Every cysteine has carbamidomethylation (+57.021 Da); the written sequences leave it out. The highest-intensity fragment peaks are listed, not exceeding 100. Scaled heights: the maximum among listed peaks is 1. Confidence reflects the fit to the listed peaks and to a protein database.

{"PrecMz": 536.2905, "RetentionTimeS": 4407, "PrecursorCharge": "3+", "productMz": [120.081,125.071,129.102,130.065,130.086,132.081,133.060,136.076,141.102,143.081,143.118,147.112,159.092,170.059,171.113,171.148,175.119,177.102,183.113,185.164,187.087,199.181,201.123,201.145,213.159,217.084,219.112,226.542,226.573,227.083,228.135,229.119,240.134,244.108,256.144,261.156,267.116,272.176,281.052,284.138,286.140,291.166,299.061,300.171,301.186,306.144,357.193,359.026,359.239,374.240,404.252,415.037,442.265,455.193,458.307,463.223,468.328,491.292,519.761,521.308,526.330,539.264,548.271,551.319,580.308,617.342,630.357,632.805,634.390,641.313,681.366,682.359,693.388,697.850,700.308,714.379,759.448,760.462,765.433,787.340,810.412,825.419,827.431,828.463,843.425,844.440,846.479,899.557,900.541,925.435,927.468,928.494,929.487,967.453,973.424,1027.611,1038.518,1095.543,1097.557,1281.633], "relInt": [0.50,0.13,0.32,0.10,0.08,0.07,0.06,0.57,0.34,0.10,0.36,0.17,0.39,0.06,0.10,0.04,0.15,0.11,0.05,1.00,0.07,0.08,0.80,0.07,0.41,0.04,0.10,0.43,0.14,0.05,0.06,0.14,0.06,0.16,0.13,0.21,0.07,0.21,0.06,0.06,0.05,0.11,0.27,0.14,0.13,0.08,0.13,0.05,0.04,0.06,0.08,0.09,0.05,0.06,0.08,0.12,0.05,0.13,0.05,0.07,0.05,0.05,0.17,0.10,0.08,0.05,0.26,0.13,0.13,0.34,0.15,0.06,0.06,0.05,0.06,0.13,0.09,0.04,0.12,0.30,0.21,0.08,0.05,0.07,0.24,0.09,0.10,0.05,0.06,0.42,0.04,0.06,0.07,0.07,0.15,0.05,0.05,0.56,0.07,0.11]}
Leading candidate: VIIWGIDEW[Trp->Kynurenin]STRK
ID confidence: probable
Molecular formula: C74H115N19O21; Calculated mass: 1605.8515 Da; Error: -1.1 ppm; Intensity explained: 34%; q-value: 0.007; Protein: ABC-type dipeptide transport system, periplasmic component (Ferpe_0761, H9UBI5); Protein positions: 287-299; Taxon: Fervidobacterium pennivorans; Observed mass: 1605.850 Da; Stretches of unproven order: V1-I2, S10-R12
Ion assignments: a2 at 185.164; y9 at 1095.543; y7 at 925.435; b2 at 213.159; immonium W at 159.092; y10++ at 641.313; y1-H2O at 129.102; y6 at 810.412; y1 at 147.112; y9++ at 548.271; y5 at 681.366; int. IWG at 357.193; y10-NH3++ at 632.805; y4 at 491.292; y7++ at 463.223; y10 at 1281.633; y1-NH3 at 130.086; y11++ at 697.850; y8 at 1038.518; y9-H2O++ at 539.264; y8++ at 519.761; int. GID at 286.140

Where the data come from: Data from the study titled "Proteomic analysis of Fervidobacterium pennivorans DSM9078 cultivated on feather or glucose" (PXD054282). The sample was taken from Fervidobacterium pennivorans DSM 9078. Sample details: strain: DSM 9078; genome: CP003260. Digest: trypsin. Tandem mass spectra were obtained on Orbitrap Exploris 480.